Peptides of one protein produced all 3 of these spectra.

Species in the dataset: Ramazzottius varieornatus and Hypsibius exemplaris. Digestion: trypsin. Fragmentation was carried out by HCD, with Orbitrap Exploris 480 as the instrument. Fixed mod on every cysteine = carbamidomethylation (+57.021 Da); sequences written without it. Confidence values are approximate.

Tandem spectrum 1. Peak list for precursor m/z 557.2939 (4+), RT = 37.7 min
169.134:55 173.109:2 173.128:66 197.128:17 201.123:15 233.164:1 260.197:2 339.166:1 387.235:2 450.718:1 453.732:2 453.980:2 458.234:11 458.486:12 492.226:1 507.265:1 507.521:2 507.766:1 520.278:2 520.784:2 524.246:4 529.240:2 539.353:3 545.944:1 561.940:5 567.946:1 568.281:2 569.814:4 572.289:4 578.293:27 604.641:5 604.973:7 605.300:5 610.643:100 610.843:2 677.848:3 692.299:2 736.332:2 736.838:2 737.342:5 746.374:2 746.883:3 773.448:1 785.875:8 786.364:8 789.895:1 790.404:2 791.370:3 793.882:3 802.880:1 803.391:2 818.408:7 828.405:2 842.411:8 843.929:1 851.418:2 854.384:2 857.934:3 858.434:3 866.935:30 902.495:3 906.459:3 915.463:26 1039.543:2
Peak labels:
int VP-CO 169.134
a2+ 173.128
int VP 197.128
b2+ 201.123
y2+ 260.197
int PPGS 339.166
y6++ 387.235
y18++++ 507.265
y8++ 520.278
y8++ M+1 520.784
y14+++ 545.944
y9++ 569.814
y15+++ 578.293
y16+++ 610.643
y11++ 677.848
y12++ 746.374
y12++ M+1 746.883
y6+ 773.448
y13++ 789.895
y14++ 818.408
y15-H2O++ 857.934
y15-H2O++ M+1 858.434
y15++ 866.935
y7+ 902.495
y16-H2O++ 906.459
y16++ 915.463
y8+ 1039.543
Top hit: TVPVPPGSHSEVHEEREVIK
Chance of being right: 99%

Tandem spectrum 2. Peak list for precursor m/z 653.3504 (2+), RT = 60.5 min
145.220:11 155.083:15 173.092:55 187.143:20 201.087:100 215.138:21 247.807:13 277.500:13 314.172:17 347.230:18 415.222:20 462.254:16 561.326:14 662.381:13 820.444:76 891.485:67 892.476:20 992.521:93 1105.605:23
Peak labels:
a2+ 173.092
int IT-CO 187.143
b2+ 201.087
int IT 215.138
b3+ 314.172
y3+ 347.230
b4+ 415.222
y4+ 462.254
y5+ 561.326
y6+ 662.381
y8+ 820.444
y9+ 891.485
y10+ 992.521
y11+ 1105.605
Top hit: AEITAGTTVDLSK
Chance of being right: 99%

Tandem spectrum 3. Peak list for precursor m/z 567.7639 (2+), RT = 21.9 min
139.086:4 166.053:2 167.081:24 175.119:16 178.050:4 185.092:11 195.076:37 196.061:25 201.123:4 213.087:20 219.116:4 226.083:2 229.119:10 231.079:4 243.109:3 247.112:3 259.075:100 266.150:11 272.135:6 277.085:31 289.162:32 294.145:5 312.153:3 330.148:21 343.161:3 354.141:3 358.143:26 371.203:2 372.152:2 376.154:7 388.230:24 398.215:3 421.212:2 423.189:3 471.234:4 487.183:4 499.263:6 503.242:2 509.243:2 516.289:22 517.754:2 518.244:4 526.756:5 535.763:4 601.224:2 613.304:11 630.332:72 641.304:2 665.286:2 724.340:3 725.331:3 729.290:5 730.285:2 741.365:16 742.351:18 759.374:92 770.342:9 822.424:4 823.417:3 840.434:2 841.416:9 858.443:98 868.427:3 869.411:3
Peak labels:
y1+ 175.119
int VE-CO 201.123
b2-CH4SO+ 213.087
int M[+15.9949]V-CO 219.116
int VE 229.119
int NQ 243.109
int M[+15.9949]V 247.112
b2-H2O+ 259.075
y2-NH3+ 272.135
b2+ 277.085
y2+ 289.162
b3-CH4SO+ 312.153
int VEN 343.161
int ENQ-H2O 354.141
b3-H2O+ 358.143
y3-NH3+ 371.203
int ENQ 372.152
b3+ 376.154
y3+ 388.230
y7-NH3++ 421.212
b4-H2O+ 487.183
y4-NH3+ 499.263
y8++ 503.242
y4+ 516.289
precursor-CH4SO++ 535.763
b5-H2O+ 601.224
y5-NH3+ 613.304
y5+ 630.332
b6-H2O+ 729.290
y6-H2O+ 741.365
y6-NH3+ 742.351
y6+ 759.374
y7-H2O+ 840.434
y7-NH3+ 841.416
y7+ 858.443
Top hit: EM[+15.9949]VENQVNR
Chance of being right: 99%

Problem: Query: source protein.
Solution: Cytosolic-abundant heat soluble protein 3 (CAHS3, J7M3T1, Ramazzottius varieornatus).

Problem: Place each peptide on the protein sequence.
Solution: TVPVPPGSHSEVHEEREVIK (53-72), AEITAGTTVDLSK (136-148), EMVENQVNR (212-220).

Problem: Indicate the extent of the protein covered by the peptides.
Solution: Together they cover 42 out of 303 residues (14%).